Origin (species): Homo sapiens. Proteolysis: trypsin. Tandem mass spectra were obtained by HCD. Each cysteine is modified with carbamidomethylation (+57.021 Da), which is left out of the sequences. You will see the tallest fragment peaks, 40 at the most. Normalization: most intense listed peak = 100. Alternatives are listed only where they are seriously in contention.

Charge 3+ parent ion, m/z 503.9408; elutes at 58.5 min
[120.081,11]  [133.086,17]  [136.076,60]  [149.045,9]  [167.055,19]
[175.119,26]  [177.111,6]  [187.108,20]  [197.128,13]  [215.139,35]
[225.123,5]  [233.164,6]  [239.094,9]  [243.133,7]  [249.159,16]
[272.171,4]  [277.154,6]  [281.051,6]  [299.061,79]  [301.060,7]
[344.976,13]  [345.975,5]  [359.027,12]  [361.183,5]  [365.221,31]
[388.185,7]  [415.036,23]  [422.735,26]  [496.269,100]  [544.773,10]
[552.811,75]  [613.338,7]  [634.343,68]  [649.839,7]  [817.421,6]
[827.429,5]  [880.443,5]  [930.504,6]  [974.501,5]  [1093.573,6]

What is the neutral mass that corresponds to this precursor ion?
1508.801 Da, which is the difference m/z − 1.00728 multiplied by 3.

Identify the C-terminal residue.
It is arginine (R).

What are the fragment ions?
ion	m/z
y1	175.119
y3	361.183
y6(2+)	365.221
y7(2+)	422.735
y8(2+)	496.269
y9(2+)	552.811
y10(2+)	634.343
b2	243.133
b7	880.443
y5-NH3	613.338
y7-NH3	827.429
y8-NH3	974.501
b2-H2O	225.123
b3-H2O	388.185
a2	215.139
internal LY-CO	249.159
internal LY	277.154
imm F	120.081
imm Y	136.076

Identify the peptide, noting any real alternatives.
ELYLFDVLRADR
P(correct): 0.99
Not ruled out: none

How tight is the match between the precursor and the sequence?
Taking 503.9402 as the calculated m/z, the error equals +1.2 ppm.

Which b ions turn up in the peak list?
b2 and b7.

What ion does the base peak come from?
The ion at m/z 496.269 is y8(2+), corresponding to the last 8 residues (FDVLRADR), charge 2+.

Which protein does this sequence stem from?
Asparagine synthetase [glutamine-hydrolyzing] (ASNS, P08243), residues 396 to 407.